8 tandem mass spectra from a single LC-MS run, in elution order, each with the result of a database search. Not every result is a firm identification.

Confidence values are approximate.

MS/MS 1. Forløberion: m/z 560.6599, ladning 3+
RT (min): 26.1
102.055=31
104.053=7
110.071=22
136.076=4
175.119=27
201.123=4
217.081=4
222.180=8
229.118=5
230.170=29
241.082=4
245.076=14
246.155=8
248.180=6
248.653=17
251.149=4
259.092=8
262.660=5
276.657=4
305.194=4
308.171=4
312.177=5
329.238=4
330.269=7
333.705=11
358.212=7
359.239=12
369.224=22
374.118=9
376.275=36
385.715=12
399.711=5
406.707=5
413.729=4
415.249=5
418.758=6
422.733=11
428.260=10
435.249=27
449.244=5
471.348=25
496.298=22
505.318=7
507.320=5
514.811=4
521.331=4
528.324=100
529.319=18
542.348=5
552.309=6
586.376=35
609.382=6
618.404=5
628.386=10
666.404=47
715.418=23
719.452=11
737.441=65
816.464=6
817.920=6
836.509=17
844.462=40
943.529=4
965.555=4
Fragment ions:
y1 175.119
y2 246.155
y3 359.239
y4 496.298
y4++ 248.653
y5 609.382
y5++ 305.194
y6 666.404
y6++ 333.705
y7 737.441
y7++ 369.224
y8 836.509
y8++ 418.758
y9 965.555
b2 471.348
b3 586.376
b4 715.418
b4++ 358.212
b5 844.462
b5++ 422.733
b6 943.529
b5-H2O++ 413.729
a1 330.269
a5 816.464
int(LD-CO) 201.123
int(DE-CO) 217.081
int(LD) 229.118
int(EE-H2O) 241.082
int(DE) 245.076
int(LH) 251.149
int(EE) 259.092
int(GLH) 308.171
int(DEE) 374.118
imm E 102.055
imm H 110.071
whole tag 230.170
Peptide call: K[TMT6plex]LDEEVAGLHLAR
How sure: 99%
Alternatives: none in contention
Mods: a TMT 6/10/11-plex tag on K1; Matched intensity: 64%

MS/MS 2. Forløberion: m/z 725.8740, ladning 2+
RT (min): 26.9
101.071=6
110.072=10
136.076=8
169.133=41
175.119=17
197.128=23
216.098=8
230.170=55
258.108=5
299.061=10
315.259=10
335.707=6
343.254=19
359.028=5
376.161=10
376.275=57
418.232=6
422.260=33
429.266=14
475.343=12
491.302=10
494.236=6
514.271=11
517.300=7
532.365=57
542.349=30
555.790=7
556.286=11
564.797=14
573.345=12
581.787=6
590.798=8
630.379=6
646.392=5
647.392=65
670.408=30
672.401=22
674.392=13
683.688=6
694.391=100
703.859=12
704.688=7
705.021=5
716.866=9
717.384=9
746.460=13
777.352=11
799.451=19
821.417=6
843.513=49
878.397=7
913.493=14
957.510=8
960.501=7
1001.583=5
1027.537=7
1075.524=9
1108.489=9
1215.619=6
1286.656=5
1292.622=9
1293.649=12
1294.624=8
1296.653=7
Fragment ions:
y1 175.119
y3 494.236
y6 777.352
y7 878.397
y9 1108.489
b1 343.254
b3 573.345
b4 674.392
b7 957.510
y2-NH3 376.161
a1 315.259
a4 646.392
prec-H2O++ 716.866
whole tag 230.170
Peptide call: [TMT6plex]-LTETPGETW[Dioxidation]R
How sure: 40%
Alternatives: none in contention

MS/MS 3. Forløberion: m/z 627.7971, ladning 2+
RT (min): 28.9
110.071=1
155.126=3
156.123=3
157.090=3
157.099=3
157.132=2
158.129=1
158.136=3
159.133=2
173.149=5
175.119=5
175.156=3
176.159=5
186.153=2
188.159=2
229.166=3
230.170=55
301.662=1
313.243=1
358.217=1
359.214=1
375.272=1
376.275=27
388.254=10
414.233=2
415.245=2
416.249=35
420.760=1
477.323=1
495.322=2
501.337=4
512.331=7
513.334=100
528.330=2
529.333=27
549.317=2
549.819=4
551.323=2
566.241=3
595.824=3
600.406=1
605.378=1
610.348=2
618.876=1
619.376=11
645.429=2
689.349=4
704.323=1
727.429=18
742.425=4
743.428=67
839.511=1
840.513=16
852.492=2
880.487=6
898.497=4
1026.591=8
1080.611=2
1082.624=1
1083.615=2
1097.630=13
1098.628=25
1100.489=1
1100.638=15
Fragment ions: no assignments
Peptide call: unknown

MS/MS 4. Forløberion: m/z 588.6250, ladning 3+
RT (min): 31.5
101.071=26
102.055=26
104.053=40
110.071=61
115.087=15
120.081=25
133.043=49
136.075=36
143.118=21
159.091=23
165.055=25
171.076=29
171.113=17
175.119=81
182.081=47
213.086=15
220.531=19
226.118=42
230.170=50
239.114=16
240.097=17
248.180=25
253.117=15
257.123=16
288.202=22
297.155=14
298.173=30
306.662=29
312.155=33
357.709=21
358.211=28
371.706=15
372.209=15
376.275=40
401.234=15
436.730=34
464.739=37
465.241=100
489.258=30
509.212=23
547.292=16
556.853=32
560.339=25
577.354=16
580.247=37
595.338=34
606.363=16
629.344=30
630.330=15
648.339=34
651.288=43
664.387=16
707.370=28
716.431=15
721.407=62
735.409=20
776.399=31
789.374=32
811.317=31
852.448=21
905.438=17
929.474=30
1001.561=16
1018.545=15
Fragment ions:
y1 182.081
y2 253.117
b2 401.234
b4 629.344
b5 789.374
imm Q 101.071
imm C(cam) 133.043
imm Y 136.075
whole tag 230.170
Peptide call: [TMT6plex]-GNLDC[Carbamidomethyl]LQQQPQAY
How sure: 65%
Alternatives: none in contention

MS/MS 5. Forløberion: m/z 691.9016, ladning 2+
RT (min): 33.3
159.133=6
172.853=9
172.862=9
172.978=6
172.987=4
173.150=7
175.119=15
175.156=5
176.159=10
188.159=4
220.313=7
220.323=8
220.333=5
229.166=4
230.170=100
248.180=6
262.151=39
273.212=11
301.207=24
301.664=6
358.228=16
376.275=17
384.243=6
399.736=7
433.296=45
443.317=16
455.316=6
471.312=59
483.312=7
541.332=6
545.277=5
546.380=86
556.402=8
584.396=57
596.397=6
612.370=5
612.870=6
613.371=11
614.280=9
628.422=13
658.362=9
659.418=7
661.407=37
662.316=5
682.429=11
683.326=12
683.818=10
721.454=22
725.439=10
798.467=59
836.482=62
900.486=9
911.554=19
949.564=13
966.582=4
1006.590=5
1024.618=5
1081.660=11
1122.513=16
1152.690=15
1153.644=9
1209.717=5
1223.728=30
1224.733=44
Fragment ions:
y1 175.119
y6 545.277
y7 658.362
y9 900.486
b2 384.243
b3 483.312
b4 596.397
b5 725.439
b8 966.582
a3 455.316
whole tag 230.170
Peptide call: [TMT6plex]-PGVLELGAGQGR
How sure: 90%
Alternatives: none in contention
Mods: a TMT 6/10/11-plex tag on the N-terminus; Matched intensity: 16%

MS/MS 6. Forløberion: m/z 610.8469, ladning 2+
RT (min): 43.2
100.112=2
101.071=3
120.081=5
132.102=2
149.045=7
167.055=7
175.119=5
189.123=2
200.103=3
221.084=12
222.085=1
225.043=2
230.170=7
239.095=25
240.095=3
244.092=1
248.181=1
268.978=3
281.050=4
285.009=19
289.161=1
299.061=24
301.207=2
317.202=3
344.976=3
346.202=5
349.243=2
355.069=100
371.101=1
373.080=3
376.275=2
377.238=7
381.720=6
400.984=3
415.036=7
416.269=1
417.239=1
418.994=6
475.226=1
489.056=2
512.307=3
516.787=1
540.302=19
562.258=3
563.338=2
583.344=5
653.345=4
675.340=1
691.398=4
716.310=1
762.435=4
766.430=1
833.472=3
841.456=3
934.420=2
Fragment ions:
y1 132.102
y2 189.123
b1 317.202
b2 416.269
b3 563.338
b4 691.398
b5 762.435
b6 833.472
imm Q 101.071
imm F 120.081
whole tag 230.170
Peptide call: [TMT6plex]-SVFQAAQAGL
How sure: 90%
Alternatives: none in contention
Mods: a TMT 6/10/11-plex tag on the N-terminus; Matched intensity: 11%

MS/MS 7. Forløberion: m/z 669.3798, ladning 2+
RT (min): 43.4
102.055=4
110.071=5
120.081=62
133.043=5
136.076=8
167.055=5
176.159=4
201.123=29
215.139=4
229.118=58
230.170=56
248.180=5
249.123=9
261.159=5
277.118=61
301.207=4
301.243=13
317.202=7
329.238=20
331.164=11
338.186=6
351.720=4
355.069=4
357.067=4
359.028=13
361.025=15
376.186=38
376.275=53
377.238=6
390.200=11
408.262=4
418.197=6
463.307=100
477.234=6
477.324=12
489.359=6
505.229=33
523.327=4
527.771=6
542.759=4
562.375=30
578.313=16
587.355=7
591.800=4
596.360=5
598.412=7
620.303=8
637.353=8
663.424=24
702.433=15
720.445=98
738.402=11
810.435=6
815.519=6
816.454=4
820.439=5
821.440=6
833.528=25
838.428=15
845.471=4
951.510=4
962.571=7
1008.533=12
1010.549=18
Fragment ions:
y1 376.275
y2 463.307
y3 562.375
y4 663.424
y5 720.445
y6 833.528
y7 962.571
b2 229.118
b3 376.186
b4 505.229
y5-H2O 702.433
y5-H2O++ 351.720
y6-H2O 815.519
y6-H2O++ 408.262
a2 201.123
a4 477.234
int(FE-CO) 249.123
int(LF) 261.159
int(FE) 277.118
int(LFE) 390.200
imm E 102.055
imm F 120.081
whole tag 230.170
Peptide call: DLFEIGTVSK[TMT6plex]
How sure: 99%
Alternatives: none in contention
Mods: a TMT 6/10/11-plex tag on K10; Matched intensity: 70%

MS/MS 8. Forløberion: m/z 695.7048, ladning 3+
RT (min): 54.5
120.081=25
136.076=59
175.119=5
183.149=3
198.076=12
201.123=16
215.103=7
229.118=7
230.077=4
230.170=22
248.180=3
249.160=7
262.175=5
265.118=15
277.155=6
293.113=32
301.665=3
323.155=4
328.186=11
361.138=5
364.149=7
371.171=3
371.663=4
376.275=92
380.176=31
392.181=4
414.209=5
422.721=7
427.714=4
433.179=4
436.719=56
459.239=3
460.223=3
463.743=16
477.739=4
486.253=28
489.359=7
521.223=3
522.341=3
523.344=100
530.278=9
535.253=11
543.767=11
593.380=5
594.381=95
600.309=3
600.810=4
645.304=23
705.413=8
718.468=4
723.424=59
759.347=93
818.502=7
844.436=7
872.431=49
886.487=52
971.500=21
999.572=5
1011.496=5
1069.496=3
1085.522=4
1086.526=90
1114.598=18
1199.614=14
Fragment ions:
y1 376.275
y2 523.344
y2++ 262.175
y3 594.381
y4 723.424
y5 886.487
y6 999.572
y7 1114.598
b2 459.239
b3 530.278
b4 645.304
b5 759.347
b6 872.431
b7 971.500
b8 1086.526
b9 1199.614
y4-H2O 705.413
b8-NH3 1069.496
a6 844.436
int(DI-CO) 201.123
int(VD) 215.103
int(DI) 229.118
int(N[Deamidated]N) 230.077
int(IY-CO) 249.160
int(YE-CO) 265.118
int(IY) 277.155
int(YE) 293.113
int(LVD) 328.186
int(YEA) 364.149
int(DIY) 392.181
int(DIYE) 521.223
imm F 120.081
imm Y 136.076
whole tag 230.170
Peptide call: [TMT6plex]-DNAN[Deamidated]NLVDIYEAFK[TMT6plex]
How sure: 95%
Alternatives: none in contention
Mods: a TMT 6/10/11-plex tag on the N-terminus, deamidation on N4 and a TMT 6/10/11-plex tag on K14; Matched intensity: 78%

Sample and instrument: Origin (species): Oceanidesulfovibrio marinus. Experimental condition: run type: fraction series; strain: CS1; material: cells. The digesting enzyme was trypsin. Run on Q Exactive Plus, fragmented with HCD.